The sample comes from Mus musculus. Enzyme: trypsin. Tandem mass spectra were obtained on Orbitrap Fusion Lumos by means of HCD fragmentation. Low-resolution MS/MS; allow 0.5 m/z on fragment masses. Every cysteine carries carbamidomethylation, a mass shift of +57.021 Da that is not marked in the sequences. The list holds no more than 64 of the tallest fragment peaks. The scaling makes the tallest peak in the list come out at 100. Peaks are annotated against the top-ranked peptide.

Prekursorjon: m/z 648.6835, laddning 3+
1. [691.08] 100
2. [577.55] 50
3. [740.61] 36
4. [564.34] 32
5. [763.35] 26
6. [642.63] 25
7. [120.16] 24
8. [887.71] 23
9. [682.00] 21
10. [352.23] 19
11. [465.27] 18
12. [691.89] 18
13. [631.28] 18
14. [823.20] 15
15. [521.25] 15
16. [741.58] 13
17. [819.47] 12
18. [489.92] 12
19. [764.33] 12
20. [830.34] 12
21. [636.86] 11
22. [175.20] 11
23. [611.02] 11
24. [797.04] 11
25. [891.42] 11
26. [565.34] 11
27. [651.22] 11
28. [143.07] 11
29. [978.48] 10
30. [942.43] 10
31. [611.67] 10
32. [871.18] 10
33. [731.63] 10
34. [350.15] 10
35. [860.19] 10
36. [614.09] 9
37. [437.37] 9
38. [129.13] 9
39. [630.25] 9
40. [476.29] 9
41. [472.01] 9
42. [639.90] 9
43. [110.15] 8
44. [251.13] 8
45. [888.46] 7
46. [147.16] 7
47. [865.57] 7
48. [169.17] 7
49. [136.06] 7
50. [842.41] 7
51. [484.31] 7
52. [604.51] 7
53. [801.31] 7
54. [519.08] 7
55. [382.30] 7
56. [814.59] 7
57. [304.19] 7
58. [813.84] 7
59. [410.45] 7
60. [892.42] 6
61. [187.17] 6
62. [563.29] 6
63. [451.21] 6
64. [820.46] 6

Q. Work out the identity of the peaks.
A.
175.20: y1+
521.25: y4+
763.35: y6+
382.30: y6++
891.42: y7+
978.48: y8+
489.92: y8++
563.29: y9++
614.09: y10++
691.08: y12++
740.61: y13++
797.04: y14++
865.57: y15++
577.55: y15+++
352.23: b3+
465.27: b4+
564.34: b5+
819.47: b8+
410.45: b8++
682.00: y12-H2O++
187.17: a2+
110.15: imm H
120.16: imm F
565.34: b5+ 13C
764.33: y6+ 13C
820.46: b8+ 13C
892.42: y7+ 13C

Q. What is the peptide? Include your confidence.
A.
#1 ITHLVPGTFSQLESMKR [99%]

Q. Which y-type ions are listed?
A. y1, y4, y6, y7, y8, y9, y10, y12, y13, y14 and y15.

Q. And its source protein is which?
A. Peroxidasin homolog (Pxdn, Q3UQ28), residues 167 to 183.

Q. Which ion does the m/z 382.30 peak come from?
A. The ion y6++ accounts for m/z 382.30: the last 6 residues (LESMKR), charge 2+.